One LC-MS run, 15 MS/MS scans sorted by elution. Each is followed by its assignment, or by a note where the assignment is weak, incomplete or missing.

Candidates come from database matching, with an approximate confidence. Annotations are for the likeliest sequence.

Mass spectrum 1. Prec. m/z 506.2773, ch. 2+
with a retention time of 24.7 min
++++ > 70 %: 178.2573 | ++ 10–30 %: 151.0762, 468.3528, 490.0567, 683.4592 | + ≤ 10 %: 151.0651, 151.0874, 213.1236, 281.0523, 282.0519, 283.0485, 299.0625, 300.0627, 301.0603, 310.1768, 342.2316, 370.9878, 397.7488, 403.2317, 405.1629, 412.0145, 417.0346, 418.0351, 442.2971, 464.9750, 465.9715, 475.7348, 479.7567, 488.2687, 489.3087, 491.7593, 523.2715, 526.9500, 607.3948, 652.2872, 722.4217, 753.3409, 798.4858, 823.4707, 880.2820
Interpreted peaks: 403.2317 y7-18^2, 405.1629 b4, 607.3948 y5, 722.4217 y6, 823.4707 y7
Peptide: STTDPLIHK (85%)

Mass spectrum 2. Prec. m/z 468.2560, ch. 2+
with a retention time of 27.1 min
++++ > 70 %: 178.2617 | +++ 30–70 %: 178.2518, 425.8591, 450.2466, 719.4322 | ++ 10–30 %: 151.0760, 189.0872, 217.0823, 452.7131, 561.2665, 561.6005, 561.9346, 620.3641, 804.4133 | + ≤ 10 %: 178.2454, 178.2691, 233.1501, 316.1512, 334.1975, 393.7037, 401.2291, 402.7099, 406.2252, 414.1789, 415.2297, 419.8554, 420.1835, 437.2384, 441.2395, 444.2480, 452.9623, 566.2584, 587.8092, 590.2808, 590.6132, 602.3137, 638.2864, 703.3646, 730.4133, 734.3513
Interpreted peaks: 189.0872 a2, 217.0823 b2, 233.1501 y2, 316.1512 b3, 334.1975 y3, 393.7037 b8-18^2, 402.7099 b8^2, 444.2480 b4, 602.3137 b6, 620.3641 y6, 703.3646 b7, 719.4322 y7, 804.4133 b8
Peptide: SEVKASTTL (99%)

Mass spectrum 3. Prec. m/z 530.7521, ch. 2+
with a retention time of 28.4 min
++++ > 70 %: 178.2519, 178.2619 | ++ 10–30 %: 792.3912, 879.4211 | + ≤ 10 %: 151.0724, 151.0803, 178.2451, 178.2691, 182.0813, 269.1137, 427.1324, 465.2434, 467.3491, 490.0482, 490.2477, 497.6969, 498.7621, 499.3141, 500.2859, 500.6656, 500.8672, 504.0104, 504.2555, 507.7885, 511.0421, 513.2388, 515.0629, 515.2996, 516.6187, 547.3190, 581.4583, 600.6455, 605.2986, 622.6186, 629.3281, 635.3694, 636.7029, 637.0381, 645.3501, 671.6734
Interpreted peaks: 182.0813 y1, 269.1137 y2, 500.2859 b5, 629.3281 b6, 792.3912 b7, 879.4211 b8
Peptide: KVGSQEYSY (90%)

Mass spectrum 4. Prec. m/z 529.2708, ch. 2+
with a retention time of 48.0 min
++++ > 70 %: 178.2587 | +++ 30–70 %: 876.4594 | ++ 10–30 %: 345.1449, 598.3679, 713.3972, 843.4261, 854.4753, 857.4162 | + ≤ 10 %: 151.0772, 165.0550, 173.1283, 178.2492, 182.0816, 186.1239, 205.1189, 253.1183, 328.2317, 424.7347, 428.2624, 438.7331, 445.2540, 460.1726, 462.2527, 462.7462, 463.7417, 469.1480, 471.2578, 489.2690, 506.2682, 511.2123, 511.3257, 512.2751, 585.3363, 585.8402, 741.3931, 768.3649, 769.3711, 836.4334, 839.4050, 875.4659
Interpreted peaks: 173.1283 a2, 182.0816 y1, 345.1449 y2, 428.2624 b4, 438.7331 b8^2, 460.1726 y3, 598.3679 b6, 713.3972 b7, 768.3649 y6-18, 839.4050 y7-18, 857.4162 y7, 876.4594 b8
Peptide: SLARGLDYY (99%)

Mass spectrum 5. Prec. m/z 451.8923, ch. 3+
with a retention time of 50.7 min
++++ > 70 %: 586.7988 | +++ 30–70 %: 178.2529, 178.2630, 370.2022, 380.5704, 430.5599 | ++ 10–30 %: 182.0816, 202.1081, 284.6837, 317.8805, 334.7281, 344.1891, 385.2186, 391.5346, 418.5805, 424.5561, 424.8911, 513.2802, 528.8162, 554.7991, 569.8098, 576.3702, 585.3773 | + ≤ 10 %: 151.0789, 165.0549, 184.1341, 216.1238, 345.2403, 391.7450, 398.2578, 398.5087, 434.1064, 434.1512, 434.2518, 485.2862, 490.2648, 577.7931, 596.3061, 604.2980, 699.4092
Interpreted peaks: 182.0816 y1, 385.2186 b3, 430.5599 parent-64^3, 513.2802 b8^2, 577.7931 b9-18^2, 586.7988 b9^2
Peptide: RLDHKFDLM[Oxidation]Y (90%)

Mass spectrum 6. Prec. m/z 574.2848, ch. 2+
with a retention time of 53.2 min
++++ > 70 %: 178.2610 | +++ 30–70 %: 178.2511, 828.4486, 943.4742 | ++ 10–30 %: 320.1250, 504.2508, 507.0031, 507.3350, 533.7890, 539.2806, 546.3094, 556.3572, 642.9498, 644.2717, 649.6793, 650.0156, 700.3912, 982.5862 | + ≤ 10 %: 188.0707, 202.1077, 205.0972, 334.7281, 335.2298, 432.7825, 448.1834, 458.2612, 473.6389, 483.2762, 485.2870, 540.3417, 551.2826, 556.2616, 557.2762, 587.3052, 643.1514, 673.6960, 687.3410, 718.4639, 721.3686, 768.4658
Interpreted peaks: 205.0972 y1, 320.1250 y2, 448.1834 y3, 458.2612 b4, 587.3052 b5, 700.3912 b6, 828.4486 b7, 943.4742 b8
Peptide: KSIEELQDW (99%)

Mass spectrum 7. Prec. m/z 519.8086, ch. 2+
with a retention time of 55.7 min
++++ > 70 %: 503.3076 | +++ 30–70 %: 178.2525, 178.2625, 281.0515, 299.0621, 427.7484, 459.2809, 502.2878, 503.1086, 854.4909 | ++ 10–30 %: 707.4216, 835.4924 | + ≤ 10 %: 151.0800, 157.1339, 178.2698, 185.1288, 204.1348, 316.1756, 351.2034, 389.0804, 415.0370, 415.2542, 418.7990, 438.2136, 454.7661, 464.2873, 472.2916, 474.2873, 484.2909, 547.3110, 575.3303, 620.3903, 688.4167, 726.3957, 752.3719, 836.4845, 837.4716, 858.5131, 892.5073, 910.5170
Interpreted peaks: 157.1339 a2, 185.1288 b2, 204.1348 y2, 351.2034 y3, 427.7484 y7^2, 464.2873 y4, 474.2873 internal RIFG, 484.2909 y8^2, 575.3303 b5, 620.3903 y5, 688.4167 b6, 707.4216 y6, 835.4924 b7, 836.4845 y7-18, 837.4716 y7-17, 854.4909 y7, 892.5073 b8
Peptide: ALFSRIFGK (99%)

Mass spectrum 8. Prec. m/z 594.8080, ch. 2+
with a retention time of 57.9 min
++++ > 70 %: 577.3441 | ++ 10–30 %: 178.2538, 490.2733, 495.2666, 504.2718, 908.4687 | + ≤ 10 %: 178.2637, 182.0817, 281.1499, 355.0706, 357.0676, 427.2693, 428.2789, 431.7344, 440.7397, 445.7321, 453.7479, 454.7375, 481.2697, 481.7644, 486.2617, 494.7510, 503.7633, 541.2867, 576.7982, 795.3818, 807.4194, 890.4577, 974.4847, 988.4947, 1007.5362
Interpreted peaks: 182.0817 y1, 281.1499 y2, 445.7321 b8-18^2, 454.7375 b8^2, 494.7510 y8^2, 495.2666 b9-18^2, 504.2718 b9^2, 795.3818 b7, 890.4577 b8-18, 908.4687 b8, 988.4947 y8, 1007.5362 b9
Peptide: TVGSRM[Oxidation]FLVY (90%)

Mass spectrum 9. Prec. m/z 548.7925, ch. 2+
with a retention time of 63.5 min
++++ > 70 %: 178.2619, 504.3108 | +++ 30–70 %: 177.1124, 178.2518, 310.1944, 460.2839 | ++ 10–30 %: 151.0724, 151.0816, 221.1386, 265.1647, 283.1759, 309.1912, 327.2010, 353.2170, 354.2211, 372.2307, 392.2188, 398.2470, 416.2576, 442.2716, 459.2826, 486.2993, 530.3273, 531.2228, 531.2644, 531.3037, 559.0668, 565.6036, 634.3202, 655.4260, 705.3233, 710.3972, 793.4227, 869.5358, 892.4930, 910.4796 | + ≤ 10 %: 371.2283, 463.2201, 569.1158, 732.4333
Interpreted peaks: 710.3972 y6, 793.4227 b8, 892.4930 b9, 910.4796 y8
Peptide: VSAEGVLHVW (90%)

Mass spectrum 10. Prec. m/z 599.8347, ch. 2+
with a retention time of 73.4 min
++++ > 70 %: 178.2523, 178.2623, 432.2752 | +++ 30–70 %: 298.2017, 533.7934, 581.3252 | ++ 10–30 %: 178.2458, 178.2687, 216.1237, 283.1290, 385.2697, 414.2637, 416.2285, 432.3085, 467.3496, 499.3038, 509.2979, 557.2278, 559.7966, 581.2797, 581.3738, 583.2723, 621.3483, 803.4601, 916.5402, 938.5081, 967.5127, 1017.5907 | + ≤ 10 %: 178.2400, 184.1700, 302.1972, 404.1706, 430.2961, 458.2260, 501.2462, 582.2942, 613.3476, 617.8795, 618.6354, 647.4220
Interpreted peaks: 283.1290 y2, 509.2979 b8^2, 582.2942 y4, 803.4601 b6, 916.5402 b7, 938.5081 y7, 1017.5907 b8
Peptide: FISRIWLTY (90%)

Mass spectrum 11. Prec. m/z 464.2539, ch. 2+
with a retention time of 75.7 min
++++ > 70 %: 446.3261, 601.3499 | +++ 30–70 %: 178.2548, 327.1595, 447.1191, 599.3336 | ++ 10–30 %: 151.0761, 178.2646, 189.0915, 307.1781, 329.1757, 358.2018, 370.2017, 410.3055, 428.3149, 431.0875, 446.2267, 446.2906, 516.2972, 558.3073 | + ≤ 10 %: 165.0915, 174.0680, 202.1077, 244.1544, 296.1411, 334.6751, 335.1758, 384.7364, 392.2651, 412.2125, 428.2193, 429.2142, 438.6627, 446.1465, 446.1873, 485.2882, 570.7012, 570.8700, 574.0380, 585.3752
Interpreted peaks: 329.1757 b4, 485.2882 b5, 599.3336 b6
Peptide: GSALRNPVN (85%)

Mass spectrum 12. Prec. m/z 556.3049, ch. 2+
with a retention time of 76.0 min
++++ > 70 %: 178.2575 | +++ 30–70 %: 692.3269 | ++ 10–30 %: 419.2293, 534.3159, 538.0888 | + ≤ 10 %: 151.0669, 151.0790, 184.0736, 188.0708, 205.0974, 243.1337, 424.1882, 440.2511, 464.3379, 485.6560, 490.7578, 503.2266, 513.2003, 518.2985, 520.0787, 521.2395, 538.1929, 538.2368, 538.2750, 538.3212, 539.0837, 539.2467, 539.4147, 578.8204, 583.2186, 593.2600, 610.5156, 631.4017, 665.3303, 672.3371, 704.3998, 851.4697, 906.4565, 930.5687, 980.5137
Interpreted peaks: 243.1337 y2-18, 490.7578 b8^2, 704.3998 b6, 851.4697 b7, 980.5137 b8
Peptide: SEKVIFFEL (70%); alternatively LFKESVFEL (15%)

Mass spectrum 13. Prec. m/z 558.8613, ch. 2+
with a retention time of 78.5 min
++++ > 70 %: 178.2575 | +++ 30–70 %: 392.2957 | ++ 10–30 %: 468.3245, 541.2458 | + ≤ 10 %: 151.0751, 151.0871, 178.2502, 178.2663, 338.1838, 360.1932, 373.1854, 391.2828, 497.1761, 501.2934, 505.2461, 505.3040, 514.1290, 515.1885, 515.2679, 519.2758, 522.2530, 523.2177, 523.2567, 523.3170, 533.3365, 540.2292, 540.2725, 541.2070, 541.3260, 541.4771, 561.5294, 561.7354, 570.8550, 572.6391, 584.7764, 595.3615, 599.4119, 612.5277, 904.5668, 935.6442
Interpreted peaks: 338.1838 y2, 468.3245 b8^2, 904.5668 y7, 935.6442 b8
Peptide: VLLQLVLRY (85%)

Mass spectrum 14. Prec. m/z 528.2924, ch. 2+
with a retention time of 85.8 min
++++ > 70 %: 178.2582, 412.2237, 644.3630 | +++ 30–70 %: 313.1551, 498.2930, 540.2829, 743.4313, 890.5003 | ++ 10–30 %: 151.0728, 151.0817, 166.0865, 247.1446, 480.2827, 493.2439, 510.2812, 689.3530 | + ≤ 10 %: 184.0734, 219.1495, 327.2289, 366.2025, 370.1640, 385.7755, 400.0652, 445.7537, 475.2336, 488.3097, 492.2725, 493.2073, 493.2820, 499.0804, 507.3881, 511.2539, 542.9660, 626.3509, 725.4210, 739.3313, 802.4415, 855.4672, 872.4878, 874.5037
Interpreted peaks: 166.0865 y1, 219.1495 internal VF-28, 247.1446 internal VF, 313.1551 y2, 412.2237 y3, 498.2930 b5-18, 540.2829 y4, 626.3509 b6-18, 644.3630 b6, 725.4210 b7-18, 743.4313 b7, 872.4878 b8-18, 890.5003 b8
Peptide: LTSTLQVFF (99%)

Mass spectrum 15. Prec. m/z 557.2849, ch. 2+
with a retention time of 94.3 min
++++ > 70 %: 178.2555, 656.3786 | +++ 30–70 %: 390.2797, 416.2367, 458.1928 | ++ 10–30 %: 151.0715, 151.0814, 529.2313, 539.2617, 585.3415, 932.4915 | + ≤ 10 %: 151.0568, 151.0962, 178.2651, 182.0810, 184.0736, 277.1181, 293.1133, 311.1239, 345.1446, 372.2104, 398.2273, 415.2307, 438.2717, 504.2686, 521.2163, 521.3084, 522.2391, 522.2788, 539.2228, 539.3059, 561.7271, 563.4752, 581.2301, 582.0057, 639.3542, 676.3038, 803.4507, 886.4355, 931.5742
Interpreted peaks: 182.0810 y1, 277.1181 internal FE, 293.1133 y2-18, 311.1239 y2, 438.2717 b4, 458.1928 y3, 529.2313 y4, 585.3415 b5, 639.3542 b6-17, 656.3786 b6, 676.3038 y5, 803.4507 b7, 886.4355 y7, 932.4915 b8
Peptide: NLPLFAFEY (99%)

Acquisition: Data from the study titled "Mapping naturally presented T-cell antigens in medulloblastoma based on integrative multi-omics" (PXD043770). In terms of species, the sample is from Homo sapiens. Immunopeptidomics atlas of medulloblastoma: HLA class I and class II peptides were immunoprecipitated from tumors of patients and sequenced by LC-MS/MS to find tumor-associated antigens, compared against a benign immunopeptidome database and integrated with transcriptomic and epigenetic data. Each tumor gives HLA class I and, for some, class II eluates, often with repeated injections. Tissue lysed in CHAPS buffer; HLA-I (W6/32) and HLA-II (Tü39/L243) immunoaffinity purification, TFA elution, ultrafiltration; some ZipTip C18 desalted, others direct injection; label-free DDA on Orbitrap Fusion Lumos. The sample: material: brain tumor tissue; clinical group: medulloblastoma; extract: HLA class I immunoprecipitation (W6/32). No protease step here; the peptides were measured undigested. Run on Orbitrap Fusion Lumos, fragmented with CID.